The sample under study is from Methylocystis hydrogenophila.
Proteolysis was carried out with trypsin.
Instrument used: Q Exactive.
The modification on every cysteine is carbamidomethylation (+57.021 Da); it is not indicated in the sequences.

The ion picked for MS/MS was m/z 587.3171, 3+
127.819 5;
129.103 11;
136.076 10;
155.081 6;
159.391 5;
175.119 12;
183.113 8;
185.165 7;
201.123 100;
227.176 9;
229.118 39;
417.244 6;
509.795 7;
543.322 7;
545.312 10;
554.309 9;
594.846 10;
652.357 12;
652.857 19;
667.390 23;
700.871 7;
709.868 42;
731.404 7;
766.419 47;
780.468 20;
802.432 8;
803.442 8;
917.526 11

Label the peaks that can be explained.
175.119 = y1 +R, 417.244 = y3 +LE, 554.309 = y4 +H, 667.390 = y5 +L, 780.468 = y6 +I, 917.526 = y7 +H, 509.795 = y8++ +T, 545.312 = y9++ +A, 594.846 = y10++ +V, 652.357 = y11++ +D, 709.868 = y12++ +D, 766.419 = y13++ +L, 229.118 = b2 +DL, 700.871 = y12-H2O++, 201.123 = a2, 227.176 = internal LL, 652.857 = y11++ M+1

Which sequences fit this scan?
DLLDDVATHILHLER [secure, 99%]